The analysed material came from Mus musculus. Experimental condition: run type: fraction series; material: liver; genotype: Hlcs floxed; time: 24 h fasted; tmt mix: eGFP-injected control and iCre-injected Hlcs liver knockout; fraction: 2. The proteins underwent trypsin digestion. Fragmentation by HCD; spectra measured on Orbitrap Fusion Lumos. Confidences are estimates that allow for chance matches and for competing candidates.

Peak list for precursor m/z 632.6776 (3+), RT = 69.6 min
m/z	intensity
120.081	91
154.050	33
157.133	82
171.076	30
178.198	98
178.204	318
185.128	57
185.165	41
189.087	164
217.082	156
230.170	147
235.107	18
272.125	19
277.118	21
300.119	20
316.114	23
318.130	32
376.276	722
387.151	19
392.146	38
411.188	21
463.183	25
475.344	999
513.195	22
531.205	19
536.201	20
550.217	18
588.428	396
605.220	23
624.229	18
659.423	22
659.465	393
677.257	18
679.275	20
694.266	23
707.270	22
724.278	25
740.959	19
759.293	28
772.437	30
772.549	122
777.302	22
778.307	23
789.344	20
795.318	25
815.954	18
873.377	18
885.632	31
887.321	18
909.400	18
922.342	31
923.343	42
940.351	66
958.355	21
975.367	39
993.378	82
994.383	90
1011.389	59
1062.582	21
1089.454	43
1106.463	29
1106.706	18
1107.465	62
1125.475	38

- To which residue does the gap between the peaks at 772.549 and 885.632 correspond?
  Difference 113.083, in line with leucine or isoleucine (L/I) (residue mass 113.084).

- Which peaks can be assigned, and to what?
  376.276 [y1 +K(tmt)], 475.344 [y2 +V], 588.428 [y3 +I], 659.465 [y4 +A], 772.549 [y5 +L], 885.632 [y6 +L], 217.082 [b2 +SE], 318.130 [b3 +T], 940.351 [b9], 1011.389 [b10 +A], 300.119 [b3-H2O], 387.151 [b4-H2O], 531.205 [b6-H2O], 922.342 [b9-H2O], 993.378 [b10-H2O], 1106.463 [b11-H2O], 189.087 [a2], 157.133 [internal AL-CO], 185.128 [internal AL], 235.107 [internal SF], 277.118 [internal FE], 316.114 [internal EDA], 392.146 [internal FED], 463.183 [internal FEDA], 120.081 [Imm-F], 230.170 [intact tag], 994.383 [b10-H2O iso1]

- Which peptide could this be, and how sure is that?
  SETSGSFEDALLAIVK(tmt) - almost certain, 99%

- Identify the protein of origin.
  Annexin A4 (Anxa4, P97429), residues 226 to 241.

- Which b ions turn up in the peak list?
  b2, b3, b9 and b10.

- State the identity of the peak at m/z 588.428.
  What appears at m/z 588.428 is y3, namely the last 3 residues (IVK), charge 1+.